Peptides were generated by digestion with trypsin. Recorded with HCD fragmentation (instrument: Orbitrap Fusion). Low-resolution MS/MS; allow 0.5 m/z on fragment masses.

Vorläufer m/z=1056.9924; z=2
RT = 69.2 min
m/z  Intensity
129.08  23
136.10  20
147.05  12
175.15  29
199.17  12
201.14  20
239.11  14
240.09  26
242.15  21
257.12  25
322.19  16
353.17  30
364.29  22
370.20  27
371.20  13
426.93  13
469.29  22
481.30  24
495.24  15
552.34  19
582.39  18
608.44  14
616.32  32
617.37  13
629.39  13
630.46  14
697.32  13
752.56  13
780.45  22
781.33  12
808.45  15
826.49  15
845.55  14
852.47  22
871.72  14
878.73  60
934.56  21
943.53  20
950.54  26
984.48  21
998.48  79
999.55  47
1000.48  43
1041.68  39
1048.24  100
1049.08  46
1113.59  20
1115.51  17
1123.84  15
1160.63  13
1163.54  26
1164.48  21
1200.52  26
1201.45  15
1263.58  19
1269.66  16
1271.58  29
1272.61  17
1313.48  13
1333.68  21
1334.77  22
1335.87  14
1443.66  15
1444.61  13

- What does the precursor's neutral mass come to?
  The neutral mass is 2111.970 Da, from (m/z − 1.00728) × 2.

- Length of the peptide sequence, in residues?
  The peptide has 19 residues.

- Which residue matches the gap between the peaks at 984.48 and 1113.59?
  The residue matching the gap of 129.11 is glutamate (E), residue mass 129.04.

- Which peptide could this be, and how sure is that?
  QQLQATGDASESAEDIFFR - confident, 99%

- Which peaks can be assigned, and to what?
  175.15 y1; 239.11 b2-H2O; 240.09 b2-NH3; 257.12 b2; 322.19 y2; 353.17 b3-NH3; 370.20 b3; 469.29 y3; 481.30 b4-NH3; 552.34 b5-NH3; 582.39 y4; 697.32 y5; 808.45 y15 2+ or y6-H2O; 826.49 y6; 984.48 y8; 1048.24 precursor-H2O 2+; 1113.59 y9; 1200.52 y10; 1201.45 y10 isotope; 1271.58 y11; 1272.61 y11 isotope; 1443.66 y13; 1444.61 y13 isotope

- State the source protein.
  Splicing factor Cactin (Cactin, Q9CS00), residues 604 to 622.

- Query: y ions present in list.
  y1, y2, y3, y4, y5, y6, y8, y9, y10, y11 and y13.

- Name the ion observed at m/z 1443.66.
  m/z 1443.66 is identified as y13, representing the last 13 residues (GDASESAEDIFFR), charge 1+.

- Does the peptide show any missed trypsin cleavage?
  None present.